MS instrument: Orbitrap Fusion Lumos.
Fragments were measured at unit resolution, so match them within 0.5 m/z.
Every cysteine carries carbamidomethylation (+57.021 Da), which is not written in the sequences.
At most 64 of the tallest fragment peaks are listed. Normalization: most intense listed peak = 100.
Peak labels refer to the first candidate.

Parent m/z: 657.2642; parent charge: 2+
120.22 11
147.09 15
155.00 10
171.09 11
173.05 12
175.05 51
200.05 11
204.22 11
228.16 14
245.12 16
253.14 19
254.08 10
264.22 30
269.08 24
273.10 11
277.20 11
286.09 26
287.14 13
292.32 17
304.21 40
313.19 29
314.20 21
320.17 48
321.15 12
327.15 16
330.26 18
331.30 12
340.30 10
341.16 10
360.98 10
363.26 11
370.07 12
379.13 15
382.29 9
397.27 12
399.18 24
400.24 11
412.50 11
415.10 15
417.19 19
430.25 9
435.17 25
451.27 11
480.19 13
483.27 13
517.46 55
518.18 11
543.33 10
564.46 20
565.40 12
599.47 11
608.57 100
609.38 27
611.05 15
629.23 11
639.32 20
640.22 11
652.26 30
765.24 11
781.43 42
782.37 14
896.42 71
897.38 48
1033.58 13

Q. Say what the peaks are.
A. 175.05 -> y1 +R, 304.21 -> y2 +E, 451.27 -> y3 +F, 652.26 -> y5 +SN, 781.43 -> y6 +E, 896.42 -> y7 +D, 1033.58 -> y8 +H, 517.46 -> y8 2+, 320.17 -> b3-H3PO4, 435.17 -> b4-H3PO4, 253.14 -> a2, 608.57 -> precursor-H3PO4 2+, 120.22 -> Imm-F, 782.37 -> y6 isotope, 897.38 -> y7 isotope

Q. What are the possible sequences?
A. {"S[+79.9663]IHDESNFER": 0.99}